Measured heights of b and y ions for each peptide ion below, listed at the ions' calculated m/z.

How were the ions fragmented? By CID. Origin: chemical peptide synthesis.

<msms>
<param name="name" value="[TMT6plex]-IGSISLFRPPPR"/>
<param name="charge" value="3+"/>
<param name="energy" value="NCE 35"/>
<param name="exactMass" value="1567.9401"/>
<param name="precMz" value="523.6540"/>
<mass_to_charge>175.1190 185.1159 233.6423 272.1717 343.2543 369.2245 385.2270 400.2757 441.7690 466.2773 485.2851 487.3078 541.8271 552.3423 600.3918 613.8538 649.3951 687.4238 697.9215 769.4468 800.5079 947.5764</mass_to_charge>
<I>8 1 9 5 9 10 6 4 4 100 4 24 4 88 24 45 7 26 19 1 25 6</I>
<annotation>"y1" "y3²⁺" "y4²⁺" "y2" "b1" "y3" "y6²⁺" "b2" "y7²⁺" "y4" "y8²⁺" "b3" "y9²⁺" "b8²⁺" "b4" "y11²⁺" "b10²⁺" "b5" "b11²⁺" "y6" "b6" "b7"</annotation>
</msms>

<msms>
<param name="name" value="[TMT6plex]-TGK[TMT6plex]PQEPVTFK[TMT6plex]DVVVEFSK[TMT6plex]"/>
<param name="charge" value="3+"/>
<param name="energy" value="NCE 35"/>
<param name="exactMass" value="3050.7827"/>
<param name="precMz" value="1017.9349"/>
<mass_to_charge>331.2179 376.2757 463.3078 485.8079 550.3292 598.8556 610.3762 648.3898 698.9136 739.4188 745.4973 754.9581 828.4922 838.4872 842.5500 879.0161 928.5503 937.5556 951.0768 970.6086 977.0767 1008.5903 1036.6240 1041.5980 1058.1245 1099.6511 1105.6273 1107.6587 1151.6510 1154.1537 1157.1929 1196.7040 1221.7142 1295.2484 1295.7723 1332.7826 1338.7644 1361.2933 1396.8201 1508.9088 1543.8884 1655.9773 1757.0249 1953.1461</mass_to_charge>
<I>1 13 16 1 9 4 31 4 4 29 46 6 13 34 3 25 6 31 19 15 88 66 50 4 57 34 1 68 24 100 56 4 60 9 31 7 13 16 3 9 4 4 4 7</I>
<annotation>"b1" "y1" "y2" "b5²⁺" "b6²⁺" "b7²⁺" "y3" "b8²⁺" "b9²⁺" "y4" "b3" "y9²⁺" "y10²⁺" "y5" "b4" "y11²⁺" "y12²⁺" "y6" "b11²⁺" "b5" "y13²⁺" "b12²⁺" "y7" "y14²⁺" "b13²⁺" "b6" "y15²⁺" "b14²⁺" "y8" "y16²⁺" "b15²⁺" "b7" "b16²⁺" "b17²⁺" "b8" "y17²⁺" "b18²⁺" "y18²⁺" "b9" "y9" "b10" "y10" "y11" "y13"</annotation>
</msms>

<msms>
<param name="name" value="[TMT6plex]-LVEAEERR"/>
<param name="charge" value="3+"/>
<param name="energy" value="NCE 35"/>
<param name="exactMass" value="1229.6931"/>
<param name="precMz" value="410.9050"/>
<mass_to_charge>166.1137 175.1190 230.6350 295.1562 330.6748 331.2201 343.2543 395.1961 442.3227 444.7303 460.2627 528.7980 571.3653 589.3052 642.4024 660.3423 771.4450 900.4876</mass_to_charge>
<I>44 29 100 4 83 39 16 30 27 13 19 32 62 4 8 3 35 17</I>
<annotation>"y2²⁺" "y1" "y3²⁺" "y4²⁺" "y5²⁺" "y2" "b1" "y6²⁺" "b2" "y7²⁺" "y3" "b7²⁺" "b3" "y4" "b4" "y5" "b5" "b6"</annotation>
</msms>

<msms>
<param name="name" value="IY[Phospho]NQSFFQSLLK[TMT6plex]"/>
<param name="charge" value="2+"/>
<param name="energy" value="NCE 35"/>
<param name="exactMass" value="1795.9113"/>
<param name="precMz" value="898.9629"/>
<mass_to_charge>357.1210 376.2757 471.1639 482.8051 489.3598 556.3393 599.2225 599.8553 602.4438 663.8846 686.2545 689.4759 720.9061 817.5345 833.3229 842.4209 964.6029 980.3914 1108.4500 1111.6713 1195.4819 1198.7034 1308.5660 1326.7620 1421.6501 1440.8048</mass_to_charge>
<I>15 100 13 1 58 4 21 12 26 2 26 64 15 52 36 33 82 16 27 34 12 35 16 15 30 14</I>
<annotation>"b2" "y1" "b3" "y6²⁺" "y2" "y7²⁺" "b4" "y8²⁺" "y3" "y9²⁺" "b5" "y4" "y10²⁺" "y5" "b6" "y11²⁺" "y6" "b7" "b8" "y7" "b9" "y8" "b10" "y9" "b11" "y10"</annotation>
</msms>

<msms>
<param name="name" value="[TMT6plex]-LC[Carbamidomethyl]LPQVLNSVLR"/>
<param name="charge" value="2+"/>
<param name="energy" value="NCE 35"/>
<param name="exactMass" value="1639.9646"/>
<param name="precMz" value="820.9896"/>
<mass_to_charge>343.2543 387.2714 474.3035 503.2849 513.3087 588.3464 616.3690 701.4304 713.4218 800.4988 841.4803 928.5574 940.5488 1025.6102 1053.6328 1138.6942 1167.6758 1254.7078 1298.7250 1353.7761 1466.8602</mass_to_charge>
<I>18 1 4 49 1 28 44 9 1 8 16 3 19 100 11 18 6 3 38 4 9</I>
<annotation>"b1" "y3" "y4" "b2" "y9²⁺" "y5" "b3" "y6" "b4" "y7" "b5" "y8" "b6" "y9" "b7" "y10" "b8" "b9" "y11" "b10" "b11"</annotation>
</msms>

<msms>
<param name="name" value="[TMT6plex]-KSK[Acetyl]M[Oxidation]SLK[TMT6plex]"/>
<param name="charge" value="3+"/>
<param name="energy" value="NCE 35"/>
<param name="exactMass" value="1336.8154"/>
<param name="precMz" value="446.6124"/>
<mass_to_charge>188.6415 288.6996 308.2050 358.2652 362.2173 376.2757 381.7227 425.2387 481.7808 489.3598 490.7860 576.3918 615.4027 723.4272 849.4702</mass_to_charge>
<I>3 1 11 1 33 100 38 82 62 17 7 42 18 9 3</I>
<annotation>"y1²⁺" "y3²⁺" "b3²⁺" "b1" "y4²⁺" "y1" "b4²⁺" "b5²⁺" "b6²⁺" "y2" "y6²⁺" "y3" "b3" "y4" "b5"</annotation>
</msms>

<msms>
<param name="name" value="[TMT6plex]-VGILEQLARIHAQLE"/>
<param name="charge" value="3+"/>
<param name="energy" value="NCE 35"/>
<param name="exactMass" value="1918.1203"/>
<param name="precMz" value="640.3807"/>
<mass_to_charge>261.1445 389.2031 460.2402 499.3441 589.8356 597.2991 605.3795 612.4282 661.9215 710.3832 730.4510 741.4708 765.9695 767.4410 829.9988 866.4843 869.5294 886.5408 937.5214</mass_to_charge>
<I>9 2 5 7 5 16 18 7 41 2 100 9 70 16 59 2 7 2 5</I>
<annotation>"y2" "y3" "y4" "b3" "y10²⁺" "y5" "b9²⁺" "b4" "b10²⁺" "y6" "b11²⁺" "b5" "b12²⁺" "y13²⁺" "b13²⁺" "y7" "b6" "b14²⁺" "y8"</annotation>
</msms>

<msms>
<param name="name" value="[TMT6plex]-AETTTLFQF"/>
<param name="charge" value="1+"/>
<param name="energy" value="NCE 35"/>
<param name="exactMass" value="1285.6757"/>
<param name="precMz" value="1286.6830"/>
<mass_to_charge>430.2499 531.2976 632.3453 733.3929 846.4770 993.5454 1121.6040</mass_to_charge>
<I>8 9 16 42 80 100 97</I>
<annotation>"b2" "b3" "b4" "b5" "b6" "b7" "b8"</annotation>
</msms>

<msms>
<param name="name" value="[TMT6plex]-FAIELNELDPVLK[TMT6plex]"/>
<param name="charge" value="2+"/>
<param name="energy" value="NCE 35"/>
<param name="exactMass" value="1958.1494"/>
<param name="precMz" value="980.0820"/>
<mass_to_charge>376.2757 377.2386 448.2757 489.3598 561.3598 588.4282 685.4810 690.4024 800.5079 803.4865 913.5920 917.5294 1042.6345 1046.5720 1156.6775 1159.6560 1269.7616 1274.6830 1398.8042 1470.8042 1511.8882 1582.9253 1583.8882</mass_to_charge>
<I>12 7 11 9 10 1 100 20 10 12 9 8 4 15 10 12 10 79 9 4 4 5 7</I>
<annotation>"y1" "b1" "b2" "y2" "b3" "y3" "y4" "b4" "y5" "b5" "y6" "b6" "y7" "b7" "y8" "b8" "y9" "b9" "y10" "b11" "y11" "y12" "b12"</annotation>
</msms>

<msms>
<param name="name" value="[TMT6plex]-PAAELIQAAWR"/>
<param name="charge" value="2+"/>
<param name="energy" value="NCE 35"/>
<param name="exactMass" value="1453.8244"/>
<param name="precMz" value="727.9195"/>
<mass_to_charge>316.1692 327.2230 361.1983 372.7112 398.2601 432.2354 469.2972 503.2725 564.8116 598.3398 631.3311 711.4238 744.4152 824.5079 857.4992 952.5665 986.5418 1023.6036 1057.5789 1094.6407 1128.6160 1280.7201</mass_to_charge>
<I>2 10 9 1 46 8 40 21 2 100 27 95 35 74 77 50 53 49 56 74 31 21</I>
<annotation>"y5²⁺" "b1" "y2" "y6²⁺" "b2" "y3" "b3" "y4" "y10²⁺" "b4" "y5" "b5" "y6" "b6" "y7" "b7" "y8" "b8" "y9" "b9" "y10" "b10"</annotation>
</msms>

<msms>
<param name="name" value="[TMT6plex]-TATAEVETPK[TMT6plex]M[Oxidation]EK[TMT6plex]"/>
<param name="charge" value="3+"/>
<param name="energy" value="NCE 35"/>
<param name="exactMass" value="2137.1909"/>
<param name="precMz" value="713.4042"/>
<mass_to_charge>553.8358 604.3597 703.3824 931.4934</mass_to_charge>
<I>50 100 100 100</I>
<annotation>"y5²⁺" "y6²⁺" "b5" "b7"</annotation>
</msms>

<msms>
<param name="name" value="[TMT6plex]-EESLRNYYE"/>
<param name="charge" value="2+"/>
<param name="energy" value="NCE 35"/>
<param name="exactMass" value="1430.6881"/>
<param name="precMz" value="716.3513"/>
<mass_to_charge>311.1237 359.2128 372.6692 422.7399 472.7273 474.1871 479.7614 488.2554 561.2931 575.2874 588.2300 642.8247 688.3715 744.3311 844.4726 857.4152 944.4472 958.5155 1073.4899 1121.5789 1284.6422</mass_to_charge>
<I>8 16 2 26 2 1 23 23 39 15 2 100 24 6 6 6 30 2 18 4 2</I>
<annotation>"y2" "b1" "y5²⁺" "b5²⁺" "y7²⁺" "y3" "b6²⁺" "b2" "b7²⁺" "b3" "y4" "b8²⁺" "b4" "y5" "b5" "y6" "y7" "b6" "y8" "b7" "b8"</annotation>
</msms>

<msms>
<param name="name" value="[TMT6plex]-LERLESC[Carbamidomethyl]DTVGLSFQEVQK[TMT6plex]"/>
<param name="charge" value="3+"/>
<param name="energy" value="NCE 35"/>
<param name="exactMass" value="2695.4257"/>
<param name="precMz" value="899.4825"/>
<mass_to_charge>314.7026 343.2543 376.2757 430.7556 435.7660 472.2969 479.2820 504.3343 559.2973 603.4027 604.3478 616.8108 628.3979 667.3346 682.3928 716.8688 732.4453 741.4821 745.3795 845.4376 860.5039 870.5247 918.9718 957.5566 983.0011 1007.5723 1035.0248 1047.5223 1094.6044 1097.0566 1113.0753 1161.0859 1177.5966 1207.6884 1232.6143 1264.7098 1333.6620 1363.7783 1432.7303 1464.8259 1489.7518 1602.8358 1689.8679 1826.9155 1836.9363</mass_to_charge>
<I>2 1 18 1 6 3 1 37 2 34 9 100 2 18 2 36 36 1 43 19 25 7 6 2 46 21 2 65 34 51 7 26 3 4 7 20 4 2 12 18 6 8 3 1 3</I>
<annotation>"b3²⁺" "b1" "y1" "y5²⁺" "b5²⁺" "b2" "b6²⁺" "y2" "b7²⁺" "y3" "y8²⁺" "b8²⁺" "b3" "b9²⁺" "y10²⁺" "b10²⁺" "y4" "b4" "b11²⁺" "b13²⁺" "y5" "b5" "b14²⁺" "b6" "b15²⁺" "y6" "y16²⁺" "b16²⁺" "y7" "b17²⁺" "y17²⁺" "b18²⁺" "y18²⁺" "y8" "b8" "y9" "b9" "y10" "b10" "y11" "b11" "b12" "b13" "y14" "b14"</annotation>
</msms>